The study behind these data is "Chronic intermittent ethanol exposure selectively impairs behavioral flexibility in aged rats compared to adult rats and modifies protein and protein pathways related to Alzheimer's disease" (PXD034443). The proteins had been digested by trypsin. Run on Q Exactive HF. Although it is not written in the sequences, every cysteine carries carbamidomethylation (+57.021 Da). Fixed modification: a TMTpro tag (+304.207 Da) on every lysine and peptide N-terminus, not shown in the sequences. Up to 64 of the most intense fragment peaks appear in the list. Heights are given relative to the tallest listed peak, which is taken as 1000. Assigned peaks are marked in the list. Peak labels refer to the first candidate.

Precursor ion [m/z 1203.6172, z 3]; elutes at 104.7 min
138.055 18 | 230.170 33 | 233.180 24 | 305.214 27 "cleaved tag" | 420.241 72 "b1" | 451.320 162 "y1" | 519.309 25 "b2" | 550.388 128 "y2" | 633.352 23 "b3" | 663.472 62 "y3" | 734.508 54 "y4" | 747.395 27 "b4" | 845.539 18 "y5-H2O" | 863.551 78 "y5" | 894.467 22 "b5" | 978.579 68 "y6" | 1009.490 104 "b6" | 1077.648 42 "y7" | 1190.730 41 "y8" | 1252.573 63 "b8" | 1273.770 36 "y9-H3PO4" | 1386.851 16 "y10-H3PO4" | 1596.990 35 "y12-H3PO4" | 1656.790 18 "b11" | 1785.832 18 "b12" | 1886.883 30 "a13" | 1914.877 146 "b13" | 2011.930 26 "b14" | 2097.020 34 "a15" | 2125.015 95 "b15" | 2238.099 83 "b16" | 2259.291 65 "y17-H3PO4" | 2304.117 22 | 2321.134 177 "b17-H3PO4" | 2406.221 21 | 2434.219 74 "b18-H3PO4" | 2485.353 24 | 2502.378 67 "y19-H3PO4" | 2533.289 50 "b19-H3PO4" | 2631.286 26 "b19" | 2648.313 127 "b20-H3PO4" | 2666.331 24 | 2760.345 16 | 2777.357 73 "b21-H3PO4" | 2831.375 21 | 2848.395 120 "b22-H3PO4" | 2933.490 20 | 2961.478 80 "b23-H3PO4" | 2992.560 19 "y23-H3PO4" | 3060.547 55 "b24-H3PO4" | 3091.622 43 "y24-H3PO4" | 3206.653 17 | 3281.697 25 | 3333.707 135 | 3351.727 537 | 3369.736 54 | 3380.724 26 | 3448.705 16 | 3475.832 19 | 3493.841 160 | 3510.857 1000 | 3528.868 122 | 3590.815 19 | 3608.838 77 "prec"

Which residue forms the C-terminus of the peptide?
Lysine, written K.

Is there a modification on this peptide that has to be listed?
Yes (phosphorylation on T17).

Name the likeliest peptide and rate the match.
DVNNFDQDFTREEPILT[Phospho]LVDEAIVK (very high, 99%)